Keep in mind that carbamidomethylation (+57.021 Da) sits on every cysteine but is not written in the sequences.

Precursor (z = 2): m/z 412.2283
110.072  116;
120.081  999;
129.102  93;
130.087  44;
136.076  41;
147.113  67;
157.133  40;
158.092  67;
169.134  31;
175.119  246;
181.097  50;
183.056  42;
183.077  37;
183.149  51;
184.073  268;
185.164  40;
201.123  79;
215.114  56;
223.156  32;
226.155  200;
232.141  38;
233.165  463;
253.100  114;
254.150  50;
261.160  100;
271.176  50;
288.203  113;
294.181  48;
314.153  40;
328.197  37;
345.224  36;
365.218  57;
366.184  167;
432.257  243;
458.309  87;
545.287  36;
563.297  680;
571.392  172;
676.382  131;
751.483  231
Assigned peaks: 175.119 = y1 +R, 232.141 = y2 +G, 345.224 = y3 +L, 432.257 = y4 +S, 563.297 = y5 +M, 676.382 = y6 +L, 261.160 = b2 +FL, 158.092 = y1-NH3, 215.114 = y2-NH3, 328.197 = y3-NH3, 545.287 = y5-H2O, 233.165 = a2, 201.123 = int(SL), 120.081 = Imm-F
Candidates:
- FLMSLGR | 99%
PTMs: none | Elemental formula: C37H62N10O9S | Calculated mass: 822.4422 Da | Precursor error: -0.2 ppm | Intensity explained: 58% | Bonds covered: 6 of 6 | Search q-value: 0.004

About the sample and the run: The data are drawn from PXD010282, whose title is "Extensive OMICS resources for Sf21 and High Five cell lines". Organisms in this study: Spodoptera frugiperda and Trichoplusia ni. Sample conditions: strain: Sf21; material: cells; extract: tryptic peptides, high pH reversed-phase prefractionated; method: MaxQuant Andromeda peak list, HCD FTMS. Proteins were proteolysed with trypsin. Fragment m/z values are singly charged equivalents where a charge could be assigned, and as recorded otherwise.